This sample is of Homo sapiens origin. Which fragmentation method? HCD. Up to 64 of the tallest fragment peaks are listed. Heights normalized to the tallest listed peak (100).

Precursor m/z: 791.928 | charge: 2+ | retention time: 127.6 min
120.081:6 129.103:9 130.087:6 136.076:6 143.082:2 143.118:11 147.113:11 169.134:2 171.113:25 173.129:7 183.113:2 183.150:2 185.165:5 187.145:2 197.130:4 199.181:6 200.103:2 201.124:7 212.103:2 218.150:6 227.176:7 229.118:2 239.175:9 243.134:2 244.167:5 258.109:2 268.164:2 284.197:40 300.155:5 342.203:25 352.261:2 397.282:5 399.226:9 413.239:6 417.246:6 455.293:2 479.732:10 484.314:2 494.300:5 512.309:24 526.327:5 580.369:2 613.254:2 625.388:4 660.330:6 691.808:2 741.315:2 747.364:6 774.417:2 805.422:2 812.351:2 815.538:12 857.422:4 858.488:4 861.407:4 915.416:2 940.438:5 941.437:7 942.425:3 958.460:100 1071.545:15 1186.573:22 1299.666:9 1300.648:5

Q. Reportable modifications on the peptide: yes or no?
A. Nope.

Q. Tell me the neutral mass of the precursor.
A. Neutral mass: 1581.841 Da; formula: (m/z − 1.00728) × 2.

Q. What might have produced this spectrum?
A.
1. AVLLDLPNSGGEAQAK: 99%

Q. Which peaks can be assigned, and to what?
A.
| m/z | ion |
|---|---|
| 147.113 | y1 +K |
| 218.150 | y2 +A |
| 417.246 | y4 +AQ |
| 660.330 | y7 +GGE |
| 747.364 | y8 +S |
| 861.407 | y9 +N |
| 958.460 | y10 +P |
| 479.732 | y10 2+ |
| 1071.545 | y11 +L |
| 1186.573 | y12 +D |
| 1299.666 | y13 +L |
| 171.113 | b2 +AV |
| 284.197 | b3 +L |
| 397.282 | b4 +L |
| 512.309 | b5 +D |
| 625.388 | b6 +L |
| 129.103 | y1-H2O |
| 130.087 | y1-NH3 |
| 201.124 | y2-NH3 |
| 941.437 | y10-NH3 |
| 494.300 | b5-H2O |
| 143.118 | a2 |
| 484.314 | a5 |
| 199.181 | internal-LL-CO |
| 200.103 | internal-AQ |
| 212.103 | internal-PN |
| 227.176 | internal-LL |
| 229.118 | internal-LD |
| 258.109 | internal-GEA |
| 342.203 | internal-LLD |

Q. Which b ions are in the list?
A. b2, b3, b4, b5 and b6.

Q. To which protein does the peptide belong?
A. 3-hydroxyacyl-CoA dehydrogenase type-2 (HSD17B10, Q99714), residues 37 to 52.

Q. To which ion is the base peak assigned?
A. m/z 958.460 is identified as y10, representing the last 10 residues (PNSGGEAQAK), charge 1+.

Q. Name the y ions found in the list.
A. y1, y2, y4, y7, y8, y9, y10, y11, y12 and y13.